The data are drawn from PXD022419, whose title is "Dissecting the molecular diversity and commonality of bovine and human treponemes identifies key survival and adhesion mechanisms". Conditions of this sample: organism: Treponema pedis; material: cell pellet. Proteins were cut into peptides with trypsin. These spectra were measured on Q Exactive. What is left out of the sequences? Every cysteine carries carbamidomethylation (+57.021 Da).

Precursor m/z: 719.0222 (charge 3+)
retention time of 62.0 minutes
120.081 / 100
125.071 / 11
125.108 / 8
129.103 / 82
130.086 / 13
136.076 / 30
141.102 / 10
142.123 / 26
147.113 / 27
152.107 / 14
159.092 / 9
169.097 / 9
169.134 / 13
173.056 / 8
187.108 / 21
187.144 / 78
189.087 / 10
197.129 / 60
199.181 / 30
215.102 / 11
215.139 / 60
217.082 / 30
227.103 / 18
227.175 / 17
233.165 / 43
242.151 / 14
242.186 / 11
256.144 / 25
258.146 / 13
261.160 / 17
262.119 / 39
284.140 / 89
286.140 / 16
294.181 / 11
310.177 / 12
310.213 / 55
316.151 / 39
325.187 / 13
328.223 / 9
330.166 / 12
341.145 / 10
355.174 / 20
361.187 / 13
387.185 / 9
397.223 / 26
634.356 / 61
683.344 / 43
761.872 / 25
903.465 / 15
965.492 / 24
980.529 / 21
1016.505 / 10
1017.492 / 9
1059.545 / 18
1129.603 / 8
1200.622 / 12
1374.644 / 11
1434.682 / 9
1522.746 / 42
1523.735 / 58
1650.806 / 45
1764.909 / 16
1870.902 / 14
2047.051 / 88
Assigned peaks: 147.113 (y1+ +K); 294.181 (y2+ +F); 683.344 (y5+ +PEY); 1016.505 (y8+ +SVF); 1129.603 (y9+ +L); 1200.622 (y10+ +A); 173.056 (b2+ +DG); 286.140 (b3+ +I); 129.103 (y1-H2O+); 130.086 (y1-NH3+); 1764.909 (y15-H2O+); 258.146 (a3+); 120.081 (imm. F); 136.076 (imm. Y)
Suggested sequence: DGISPANYHALSVFPEYFK - strong
Modified residues: none | Theoretical neutral mass: 2154.0422 Da | Intensity explained: 23% | Backbone bonds with an ion: 8 of 18 | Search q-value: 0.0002 | Protein: LOR/SDH bifunctional protein (TPE_0505, S6A2V6) | Measured neutral mass: 2154.045 Da
Probably mixed in: LTLLTDVAPWIKPENMASMKPVQYK [z=4] - 215.139 (b2+); 310.177 (y2+); 328.223 (b3+); 634.356 (y5+); 980.529 (y8+); 1522.746 (y13+); 2047.051 (y17+)